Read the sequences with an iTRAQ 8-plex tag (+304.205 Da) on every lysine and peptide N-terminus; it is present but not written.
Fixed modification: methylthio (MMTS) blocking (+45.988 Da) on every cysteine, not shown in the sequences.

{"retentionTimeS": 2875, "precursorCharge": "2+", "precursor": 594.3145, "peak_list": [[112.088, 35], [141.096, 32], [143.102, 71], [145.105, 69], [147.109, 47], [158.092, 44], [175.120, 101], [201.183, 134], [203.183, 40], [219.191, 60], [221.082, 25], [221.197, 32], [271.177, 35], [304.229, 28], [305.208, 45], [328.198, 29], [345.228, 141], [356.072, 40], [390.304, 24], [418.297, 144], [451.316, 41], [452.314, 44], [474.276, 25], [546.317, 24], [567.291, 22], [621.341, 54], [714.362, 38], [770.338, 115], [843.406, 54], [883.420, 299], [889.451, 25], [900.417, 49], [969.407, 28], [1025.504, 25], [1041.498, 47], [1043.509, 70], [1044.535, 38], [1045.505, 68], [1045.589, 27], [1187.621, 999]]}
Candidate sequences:
#1 LCFEGLR (prob. 99%)
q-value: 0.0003 | Organism: Homo sapiens | Neutral mass: 1186.614 Da
Peak identities:
* 112.088 = imm(R-NH3)
* 158.092 = y1-NH3
* 175.120 = y1
* 271.177 = y2-NH3
* 328.198 = y3-NH3
* 345.228 = y3
* 390.304 = a1
* 418.297 = b1
* 474.276 = y4
* 567.291 = b2
* 621.341 = y5
* 714.362 = b3
* 770.338 = y6
* 843.406 = b4
* 900.417 = b5
* 1187.621 = parent

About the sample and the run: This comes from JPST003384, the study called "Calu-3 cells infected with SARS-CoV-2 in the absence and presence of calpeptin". Source organism: Homo sapiens. Sample conditions: strain: Calu-3; material: cells. Proteolysis was carried out with trypsin. Which instrument? TripleTOF 5600.